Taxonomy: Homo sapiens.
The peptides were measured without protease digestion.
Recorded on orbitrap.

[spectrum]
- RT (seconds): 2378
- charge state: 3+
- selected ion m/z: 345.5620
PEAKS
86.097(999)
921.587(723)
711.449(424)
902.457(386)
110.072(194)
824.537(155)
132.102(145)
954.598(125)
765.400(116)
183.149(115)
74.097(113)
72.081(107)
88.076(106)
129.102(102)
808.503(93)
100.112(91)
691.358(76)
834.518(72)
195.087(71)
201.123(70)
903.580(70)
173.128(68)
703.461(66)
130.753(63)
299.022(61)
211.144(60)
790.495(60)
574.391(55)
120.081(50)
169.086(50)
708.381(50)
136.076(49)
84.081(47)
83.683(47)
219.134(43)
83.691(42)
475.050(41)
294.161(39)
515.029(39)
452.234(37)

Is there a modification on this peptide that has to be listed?
None.

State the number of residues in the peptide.
9 residues.

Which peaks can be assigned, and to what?
y1	132.102
y2	219.134
y5	574.391
y6	711.449
y7	824.537
y8	921.587
b2	211.144
b8	903.580
y2-H2O	201.123
a2	183.149
int. PLHKVK	703.461
imm. V	72.081
imm. K-NH3	84.081
imm. L/I	86.097
imm. H	110.072

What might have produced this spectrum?
LPLHKVKSL
Certainty: 0.99
Alternatives: nothing close